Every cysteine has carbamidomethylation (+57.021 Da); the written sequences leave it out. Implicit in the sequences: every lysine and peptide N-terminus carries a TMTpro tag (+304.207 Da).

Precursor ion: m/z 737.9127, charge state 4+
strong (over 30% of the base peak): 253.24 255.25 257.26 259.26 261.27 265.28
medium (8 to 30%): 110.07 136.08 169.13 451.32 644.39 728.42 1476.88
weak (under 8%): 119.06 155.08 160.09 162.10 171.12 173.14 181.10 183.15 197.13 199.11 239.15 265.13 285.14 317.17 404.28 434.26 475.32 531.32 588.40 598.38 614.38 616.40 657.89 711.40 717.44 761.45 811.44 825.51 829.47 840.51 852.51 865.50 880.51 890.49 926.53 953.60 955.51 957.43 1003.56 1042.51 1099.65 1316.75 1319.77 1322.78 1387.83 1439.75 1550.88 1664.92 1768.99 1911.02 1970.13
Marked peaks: {"110.07": "immonium H", "136.08": "immonium Y", "434.26": "b1", "451.32": "y1", "531.32": "b2", "614.38": "y2", "616.40": "a3", "644.39": "b3", "711.40": "y3-NH3", "728.42": "y3", "829.47": "y4", "840.51": "b5", "926.53": "y5", "953.60": "b6", "955.51": "b15++", "1387.83": "b10", "1550.88": "b11", "1664.92": "b12"}
Best hit: EPIPVLPTVHYNMGGIPTNYK
Chance of being right: 99%
Modified residues: only the fixed ones
Molecular formula: C124[13C]14H216N28[15N]4O36S
Theoretical neutral mass: 2947.6127 Da

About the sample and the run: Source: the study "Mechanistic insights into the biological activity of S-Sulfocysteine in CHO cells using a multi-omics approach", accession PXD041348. Taxonomy: Cricetulus griseus. Digest: trypsin. The instrument was timsTOF Pro.